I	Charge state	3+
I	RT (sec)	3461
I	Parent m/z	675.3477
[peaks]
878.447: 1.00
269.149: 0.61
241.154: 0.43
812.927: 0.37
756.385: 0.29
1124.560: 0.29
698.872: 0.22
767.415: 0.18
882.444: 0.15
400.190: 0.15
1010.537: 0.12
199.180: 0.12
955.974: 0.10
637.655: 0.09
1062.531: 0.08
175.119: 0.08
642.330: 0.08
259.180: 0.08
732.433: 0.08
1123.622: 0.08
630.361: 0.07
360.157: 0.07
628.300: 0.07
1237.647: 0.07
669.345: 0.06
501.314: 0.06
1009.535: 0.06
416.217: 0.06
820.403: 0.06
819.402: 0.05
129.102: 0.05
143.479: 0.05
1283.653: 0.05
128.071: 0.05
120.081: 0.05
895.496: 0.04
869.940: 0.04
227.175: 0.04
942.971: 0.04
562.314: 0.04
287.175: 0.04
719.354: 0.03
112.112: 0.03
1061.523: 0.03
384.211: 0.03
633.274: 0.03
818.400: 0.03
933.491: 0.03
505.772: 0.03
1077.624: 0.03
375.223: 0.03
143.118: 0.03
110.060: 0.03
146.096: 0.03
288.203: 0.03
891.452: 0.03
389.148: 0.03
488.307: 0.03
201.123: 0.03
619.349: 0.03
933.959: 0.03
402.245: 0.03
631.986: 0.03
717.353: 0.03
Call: [+26.0157]-IEMLDLC[+57.0215]LKDHEVNIR 0.80
Annotation: 112.112 a1 | 175.119 y1 | 241.154 a2 | 269.149 b2 | 288.203 y2 | 360.157 int MLD | 384.211 y6 2+ | 389.148 int DLC[+57.0215] | 400.190 b3 | 402.245 y3 | 501.314 y4 | 505.772 y8 2+ | 562.314 y9 2+ | 628.300 b5 | 630.361 y5 | 642.330 y10 2+ | 669.345 precursor-H2O 3+ | 698.872 y11 2+ | 756.385 y12 2+ | 767.415 y6 | 812.927 y13 2+ | 869.940 y14-NH3 2+ | 878.447 y14 2+ | 882.444 y7 | 933.959 y15-H2O 2+ | 942.971 y15 2+ | 1010.537 y8 | 1123.622 y9 | 1283.653 y10

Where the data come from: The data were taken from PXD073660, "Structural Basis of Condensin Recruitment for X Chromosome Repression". The biological material was derived from Caenorhabditis elegans. Cleaved with trypsin. Note that the instrument was Orbitrap Ascend.